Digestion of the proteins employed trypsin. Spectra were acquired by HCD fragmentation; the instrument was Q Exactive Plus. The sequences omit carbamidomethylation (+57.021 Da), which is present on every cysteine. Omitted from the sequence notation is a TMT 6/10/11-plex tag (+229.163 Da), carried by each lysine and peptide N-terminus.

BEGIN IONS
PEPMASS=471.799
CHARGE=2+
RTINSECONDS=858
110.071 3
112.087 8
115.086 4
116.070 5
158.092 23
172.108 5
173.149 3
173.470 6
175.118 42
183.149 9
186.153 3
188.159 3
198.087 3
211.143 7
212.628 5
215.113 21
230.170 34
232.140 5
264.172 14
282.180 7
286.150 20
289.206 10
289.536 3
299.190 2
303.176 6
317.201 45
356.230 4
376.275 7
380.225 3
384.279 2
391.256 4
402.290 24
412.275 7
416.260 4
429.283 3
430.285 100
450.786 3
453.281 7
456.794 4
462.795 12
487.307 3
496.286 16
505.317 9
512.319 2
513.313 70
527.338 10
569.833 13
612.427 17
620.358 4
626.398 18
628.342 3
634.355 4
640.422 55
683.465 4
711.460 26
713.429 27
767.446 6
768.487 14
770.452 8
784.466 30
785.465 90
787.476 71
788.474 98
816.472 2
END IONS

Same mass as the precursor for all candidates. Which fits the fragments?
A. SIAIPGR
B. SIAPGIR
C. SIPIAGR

C: SIPIAGR.

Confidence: high
Fragment assignments: 175.118 = y1, 232.140 = y2, 303.176 = y3, 416.260 = y4, 513.313 = y5, 626.398 = y6, 317.201 = b1, 430.285 = b2, 527.338 = b3, 640.422 = b4, 711.460 = b5, 768.487 = b6, 158.092 = y1-NH3, 215.113 = y2-NH3, 286.150 = y3-NH3, 496.286 = y5-NH3, 412.275 = b2-H2O, 289.206 = a1, 402.290 = a2, 612.427 = a4, 683.465 = a5, 462.795 = precursor-H2O++, 183.149 = internal IP-CO, 211.143 = internal IP, 282.180 = internal PIA, 112.087 = imm. R-NH3, 230.170 = intact tag